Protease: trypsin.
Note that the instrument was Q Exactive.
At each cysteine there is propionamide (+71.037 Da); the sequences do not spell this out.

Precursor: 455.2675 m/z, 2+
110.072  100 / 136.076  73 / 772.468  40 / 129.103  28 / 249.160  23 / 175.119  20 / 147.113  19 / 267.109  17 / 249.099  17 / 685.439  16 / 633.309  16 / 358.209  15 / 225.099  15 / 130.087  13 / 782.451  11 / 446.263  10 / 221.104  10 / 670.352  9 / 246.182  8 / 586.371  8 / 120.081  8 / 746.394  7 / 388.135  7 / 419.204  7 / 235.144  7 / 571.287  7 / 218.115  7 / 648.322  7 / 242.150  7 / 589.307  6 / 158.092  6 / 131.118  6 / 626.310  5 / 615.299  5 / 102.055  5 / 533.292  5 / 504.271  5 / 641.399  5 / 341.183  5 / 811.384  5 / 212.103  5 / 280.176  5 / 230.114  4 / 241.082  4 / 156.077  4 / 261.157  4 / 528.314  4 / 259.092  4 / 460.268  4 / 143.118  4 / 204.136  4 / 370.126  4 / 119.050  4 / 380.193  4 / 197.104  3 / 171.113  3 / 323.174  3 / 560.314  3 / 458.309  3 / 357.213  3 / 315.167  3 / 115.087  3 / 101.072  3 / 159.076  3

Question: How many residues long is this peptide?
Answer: Its length is 8 residues.

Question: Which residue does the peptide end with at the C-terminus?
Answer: Residue: arginine (R).

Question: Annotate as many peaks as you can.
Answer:
- 175.119: y1
- 458.309: y4
- 586.371: y5
- 685.439: y6
- 772.468: y7
- 225.099: b2
- 158.092: y1-NH3
- 197.104: a2
- 446.263: precursor-H2O 2+
- 315.167: internal-SVQ
- 101.072: immonium Q
- 110.072: immonium H

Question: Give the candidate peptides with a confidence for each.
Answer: HSVQIGIR [99%]

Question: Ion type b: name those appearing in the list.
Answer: b2.

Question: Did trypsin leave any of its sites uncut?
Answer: There are none.